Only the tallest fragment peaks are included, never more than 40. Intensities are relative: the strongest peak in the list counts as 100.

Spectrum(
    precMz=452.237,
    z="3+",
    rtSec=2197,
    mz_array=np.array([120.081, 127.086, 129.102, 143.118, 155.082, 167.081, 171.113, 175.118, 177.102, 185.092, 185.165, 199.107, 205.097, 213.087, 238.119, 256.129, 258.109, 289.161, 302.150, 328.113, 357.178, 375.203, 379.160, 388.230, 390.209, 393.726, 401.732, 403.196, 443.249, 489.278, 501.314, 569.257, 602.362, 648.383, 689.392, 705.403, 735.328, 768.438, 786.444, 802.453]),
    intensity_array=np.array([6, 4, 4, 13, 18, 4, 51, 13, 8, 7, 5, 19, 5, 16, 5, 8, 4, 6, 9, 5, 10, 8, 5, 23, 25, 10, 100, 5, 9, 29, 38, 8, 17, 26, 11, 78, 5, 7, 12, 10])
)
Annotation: 143.118 a2; 171.113 b2; 175.118 y1; 258.109 internal AAD; 328.113 internal DPD; 357.178 b4; 390.209 y3; 393.726 y7(2+); 489.278 y4; 569.257 b6; 602.362 y5; 689.392 y6; 735.328 b8-H2O; 768.438 y7-H2O; 786.444 y7
Possible sequences:
- VAADPDPSLVSQR | 99%
PTMs: none
Matched intensity: 34%
Backbone bonds with an ion: 8 of 12
From protein: Inositol oxygenase (MIOX, A7MBE4)
Position in protein: 3-15
Measured neutral mass: 1353.689 Da

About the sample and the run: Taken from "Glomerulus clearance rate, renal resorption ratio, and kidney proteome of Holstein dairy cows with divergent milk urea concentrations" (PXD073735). Sample: Bos taurus. Conditions of this sample: strain: German Holstein; material: kidney cortex and medulla; medium: total mixed ration, 15% crude protein. Protease used: trypsin. The data come from Q Exactive HF.